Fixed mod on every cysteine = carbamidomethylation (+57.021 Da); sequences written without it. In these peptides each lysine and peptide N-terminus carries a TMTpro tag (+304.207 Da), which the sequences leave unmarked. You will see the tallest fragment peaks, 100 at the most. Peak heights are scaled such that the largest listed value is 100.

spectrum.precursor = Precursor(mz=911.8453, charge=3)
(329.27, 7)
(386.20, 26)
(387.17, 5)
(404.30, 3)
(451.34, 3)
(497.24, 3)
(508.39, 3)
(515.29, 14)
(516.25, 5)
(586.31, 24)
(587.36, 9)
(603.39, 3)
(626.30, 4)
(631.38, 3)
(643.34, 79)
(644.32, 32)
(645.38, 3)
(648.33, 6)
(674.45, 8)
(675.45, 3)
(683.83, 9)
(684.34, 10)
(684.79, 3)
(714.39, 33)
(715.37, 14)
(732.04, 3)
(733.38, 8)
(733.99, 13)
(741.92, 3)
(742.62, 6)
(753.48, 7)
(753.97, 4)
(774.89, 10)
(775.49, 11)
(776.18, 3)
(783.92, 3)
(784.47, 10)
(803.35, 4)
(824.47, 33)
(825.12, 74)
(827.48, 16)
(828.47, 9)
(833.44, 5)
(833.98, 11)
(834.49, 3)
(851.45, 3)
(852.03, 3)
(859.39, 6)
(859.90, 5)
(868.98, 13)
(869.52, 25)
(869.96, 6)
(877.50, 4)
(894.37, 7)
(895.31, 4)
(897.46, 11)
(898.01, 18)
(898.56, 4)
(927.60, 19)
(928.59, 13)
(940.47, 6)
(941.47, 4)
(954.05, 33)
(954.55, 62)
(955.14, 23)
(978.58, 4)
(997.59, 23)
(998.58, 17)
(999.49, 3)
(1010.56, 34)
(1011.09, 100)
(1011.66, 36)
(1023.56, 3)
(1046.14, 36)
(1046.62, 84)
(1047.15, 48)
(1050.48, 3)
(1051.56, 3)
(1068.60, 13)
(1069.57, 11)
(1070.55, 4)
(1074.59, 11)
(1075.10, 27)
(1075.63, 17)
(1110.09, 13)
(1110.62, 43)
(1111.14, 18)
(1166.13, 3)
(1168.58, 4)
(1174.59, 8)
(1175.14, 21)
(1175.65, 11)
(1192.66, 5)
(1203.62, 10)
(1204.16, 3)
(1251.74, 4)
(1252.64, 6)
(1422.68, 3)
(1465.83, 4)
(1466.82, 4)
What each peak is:
y3 329.27
y4 386.20
y4 M+1 387.17
b1 404.30
y5-H2O 497.24
y5 515.29
y5 M+1 516.25
y6 586.31
y6 M+1 587.36
b3 603.39
y7 643.34
y7 M+1 644.32
b4 674.45
y15^2+ 684.34
y8 714.39
y8 M+1 715.37
b13^2+ 733.38
b5-H2O 753.48
b14-H2O^2+ 774.89
b14^2+ 783.92
b15-H2O^2+ 824.47
y9 827.48
b16^2+ 868.98
b17^2+ 897.46
b7 927.60
b7 M+1 928.59
y10 940.47
y10 M+1 941.47
y11 997.59
y11 M+1 998.58
b19^2+ 1011.09
b20^2+ 1046.14
y12-NH3 1051.56
y12 1068.60
y12 M+1 1069.57
b21^2+ 1075.10
b22^2+ 1110.62
b23^2+ 1175.14
b24^2+ 1203.62
b13 1465.83
b13 M+1 1466.82
What it could be:
#1 VAQAPGVPEAAAVTVAGLLAGAEGPGR, 0.99
Modifications: only the fixed ones | Chemical formula: C114[13C]7H202N32[15N]2O37 | Share of listed intensity explained: 50% | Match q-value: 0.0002 | From protein: RecD-like DNA helicase YrrC (KY5_1504, A0A291Q4J5) | Position in protein: 407-433 | Species: Streptomyces formicae | Order taken from the database: A2-Q3, P5-V7, P8-A12, P25-R27

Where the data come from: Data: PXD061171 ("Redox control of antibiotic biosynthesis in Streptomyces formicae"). Species: Streptomyces formicae. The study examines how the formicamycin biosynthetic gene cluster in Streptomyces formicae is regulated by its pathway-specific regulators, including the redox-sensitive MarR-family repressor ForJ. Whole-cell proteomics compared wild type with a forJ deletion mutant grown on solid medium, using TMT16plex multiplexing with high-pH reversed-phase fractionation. Experimental condition: material: whole-cell biomass; medium: SFM agar; time: 5 days growth. The sample was digested using trypsin. MS/MS on Orbitrap Eclipse, fragmentation by CID. Fragment m/z values are accurate only to about 0.5.